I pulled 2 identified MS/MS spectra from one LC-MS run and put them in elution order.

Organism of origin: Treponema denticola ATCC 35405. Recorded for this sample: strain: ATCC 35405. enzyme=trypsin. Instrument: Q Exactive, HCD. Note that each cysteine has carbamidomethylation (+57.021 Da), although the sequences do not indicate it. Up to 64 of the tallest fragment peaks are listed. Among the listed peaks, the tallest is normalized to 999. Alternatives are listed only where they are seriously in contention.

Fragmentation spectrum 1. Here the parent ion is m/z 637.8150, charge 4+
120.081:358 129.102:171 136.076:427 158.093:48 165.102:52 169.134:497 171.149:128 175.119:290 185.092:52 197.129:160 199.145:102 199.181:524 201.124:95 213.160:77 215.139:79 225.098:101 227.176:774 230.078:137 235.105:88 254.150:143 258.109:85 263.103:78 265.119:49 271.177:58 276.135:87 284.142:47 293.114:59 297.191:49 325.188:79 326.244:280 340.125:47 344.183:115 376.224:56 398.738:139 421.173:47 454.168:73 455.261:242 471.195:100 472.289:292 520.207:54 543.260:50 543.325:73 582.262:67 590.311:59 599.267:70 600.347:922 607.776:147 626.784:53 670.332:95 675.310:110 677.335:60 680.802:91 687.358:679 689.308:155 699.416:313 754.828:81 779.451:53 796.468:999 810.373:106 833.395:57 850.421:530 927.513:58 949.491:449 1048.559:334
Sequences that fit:
* HSDNKIDFQEYMIMPVGAPSIR [confident, 99%]
Peak annotations:
796.468 → y8
600.347 → y6
169.134 → int(PV-CO)
136.076 → Imm-Y
120.081 → Imm-F
699.416 → y7
472.289 → y4
175.119 → y1
455.261 → y4-NH3
197.129 → int(PV)
689.308 → b11(2+)
607.776 → b10(2+)
254.150 → int(PVG)
398.738 → y8(2+)
230.078 → int(DN)
810.373 → b7
225.098 → b2
201.124 → int(SI)
276.135 → int(FQ)
258.109 → int(QE)
754.828 → b12(2+)
325.188 → int(PVGA)
263.103 → int(DF)
543.325 → y5
454.168 → b4
599.267 → b10-NH3(2+)
582.262 → b5
677.335 → b6-H2O
293.114 → int(EY)
271.177 → y2-NH3
927.513 → y9
520.207 → int(DFQE)
185.092 → int(PS)
543.260 → b9(2+)
265.119 → int(EY-CO)
158.093 → y1-NH3
421.173 → int(QEY)
340.125 → b3
Apparently also in the isolation window: LLVVYPWTQR [z=2] - b2 227.176, b3 326.244, y5 687.358, y6 850.421, y7 949.491, y8 1048.559

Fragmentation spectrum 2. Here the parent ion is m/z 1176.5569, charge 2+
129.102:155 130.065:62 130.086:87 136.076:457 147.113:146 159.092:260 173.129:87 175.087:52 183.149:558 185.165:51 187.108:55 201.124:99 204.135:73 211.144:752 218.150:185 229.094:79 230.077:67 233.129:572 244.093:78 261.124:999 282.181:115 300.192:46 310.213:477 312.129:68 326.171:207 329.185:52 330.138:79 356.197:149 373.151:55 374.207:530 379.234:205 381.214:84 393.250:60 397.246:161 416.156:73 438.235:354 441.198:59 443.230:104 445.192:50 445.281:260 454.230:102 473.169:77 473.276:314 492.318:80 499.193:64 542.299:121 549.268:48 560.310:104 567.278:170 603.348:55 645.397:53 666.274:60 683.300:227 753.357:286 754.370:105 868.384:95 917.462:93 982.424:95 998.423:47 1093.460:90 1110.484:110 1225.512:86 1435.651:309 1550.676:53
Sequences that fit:
* YPIVSIEDPLDQNDWEGYAK [confident, 99%]
Peak annotations:
261.124 → b2
211.144 → int(PI)
233.129 → a2
183.149 → int(PI-CO)
374.207 → b3
310.213 → int(PIV)
136.076 → Imm-Y
438.235 → y4
473.276 → b4
1435.651 → y12
753.357 → y6
159.092 → Imm-W
445.281 → a4
683.300 → int(PLDQND)
326.171 → int(DPL)
218.150 → y2
567.278 → y5
397.246 → int(PIVS)
129.102 → y1-H2O
356.197 → b3-H2O
147.113 → y1
542.299 → b5-H2O
282.181 → int(IVS-H2O)
1110.484 → y9
560.310 → b5
454.230 → int(PLDQ)
201.124 → y2-NH3
868.384 → y7
982.424 → y8
917.462 → b8
1093.460 → y9-NH3
130.086 → y1-NH3
1225.512 → y10
381.214 → y3
244.093 → int(DQ)
416.156 → int(NDW)
230.077 → int(ND)
441.198 → int(DPLD)
373.151 → int(WEG)
187.108 → int(VS)
1550.676 → y13
445.192 → int(SIED)
549.268 → y5-H2O
300.192 → int(IVS)